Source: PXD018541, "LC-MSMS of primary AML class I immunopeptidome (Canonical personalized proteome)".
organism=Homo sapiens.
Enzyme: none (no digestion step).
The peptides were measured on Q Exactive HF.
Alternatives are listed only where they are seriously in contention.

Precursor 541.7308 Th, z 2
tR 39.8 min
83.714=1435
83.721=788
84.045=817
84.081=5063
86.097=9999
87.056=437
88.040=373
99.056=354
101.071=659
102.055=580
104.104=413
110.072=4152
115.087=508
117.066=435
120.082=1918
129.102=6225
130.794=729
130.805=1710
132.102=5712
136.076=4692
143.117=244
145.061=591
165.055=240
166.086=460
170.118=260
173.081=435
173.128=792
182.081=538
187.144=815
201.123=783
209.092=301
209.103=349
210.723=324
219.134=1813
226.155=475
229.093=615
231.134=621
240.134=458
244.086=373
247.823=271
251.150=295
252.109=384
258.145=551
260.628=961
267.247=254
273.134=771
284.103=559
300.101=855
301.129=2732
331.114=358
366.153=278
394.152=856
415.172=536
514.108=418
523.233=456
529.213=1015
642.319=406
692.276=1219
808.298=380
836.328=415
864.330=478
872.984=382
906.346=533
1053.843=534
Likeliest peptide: YHNNYDGSL (0.99)
Modified residues: none | Elemental formula: C47H63N13O17 | Share of listed intensity explained: 52% | Bonds covered: 6 of 8 | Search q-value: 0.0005 | Source protein: DNA replication licensing factor MCM2 (MCM2, P49736) | Location: 418-426 | Measured neutral mass: 1081.447 Da | Order not fixed by the main ion series: Y1-H2, D6-G7
Peaks accounted for:
83.714=1435 unknown
83.721=788 unknown
84.045=817 unknown
84.081=5063 unknown
86.097=9999 imm L/I
87.056=437 imm N
88.040=373 imm D
99.056=354 unknown
101.071=659 unknown
102.055=580 unknown
104.104=413 unknown
110.072=4152 imm H
115.087=508 unknown
117.066=435 internal-GS-CO
120.082=1918 unknown
129.102=6225 unknown
130.794=729 unknown
130.805=1710 unknown
132.102=5712 y(1)
136.076=4692 imm Y
143.117=244 unknown
145.061=591 internal-GS
165.055=240 unknown
166.086=460 unknown
170.118=260 unknown
173.081=435 unknown
173.128=792 unknown
182.081=538 unknown
187.144=815 unknown
201.123=783 y(2)-H2O
209.092=301 unknown
209.103=349 unknown
210.723=324 unknown
219.134=1813 y(2)
226.155=475 unknown
229.093=615 internal-NN
231.134=621 unknown
240.134=458 unknown
244.086=373 unknown
247.823=271 unknown
251.150=295 unknown
252.109=384 internal-HN
258.145=551 y(3)-H2O
260.628=961 unknown
267.247=254 unknown
273.134=771 a(2)
284.103=559 unknown
300.101=855 unknown
301.129=2732 b(2)
331.114=358 unknown
366.153=278 internal-HNN
394.152=856 unknown
415.172=536 b(3)
514.108=418 unknown
523.233=456 unknown
529.213=1015 b(4)
642.319=406 unknown
692.276=1219 b(5)
808.298=380 unknown
836.328=415 a(7)
864.330=478 b(7)
872.984=382 unknown
906.346=533 unknown
1053.843=534 unknown